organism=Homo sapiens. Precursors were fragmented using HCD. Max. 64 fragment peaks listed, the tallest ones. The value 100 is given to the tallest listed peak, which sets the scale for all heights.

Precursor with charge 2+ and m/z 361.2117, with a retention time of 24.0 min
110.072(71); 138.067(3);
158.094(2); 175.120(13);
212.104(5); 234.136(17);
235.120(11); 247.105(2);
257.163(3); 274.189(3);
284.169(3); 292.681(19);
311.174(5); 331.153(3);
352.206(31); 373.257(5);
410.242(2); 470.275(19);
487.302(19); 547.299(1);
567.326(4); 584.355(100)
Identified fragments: 175.120 y1, 274.189 y2, 373.257 y3, 487.302 y4, 584.355 y5, 292.681 y5++, 235.120 b2, 547.299 b5, 158.094 y1-NH3, 257.163 y2-NH3, 470.275 y4-NH3, 567.326 y5-NH3, 284.169 y5-NH3++, 331.153 b3-H2O, 352.206 p-H2O++, 212.104 internal PN, 311.174 internal PNV, 410.242 internal PNVV, 110.072 imm H
Proposed peptide: HPNVVR (confident)
Error: +7.9 ppm; Explained intensity: 93%; Backbone bonds with an ion: 5 of 5; Observed mass: 720.409 Da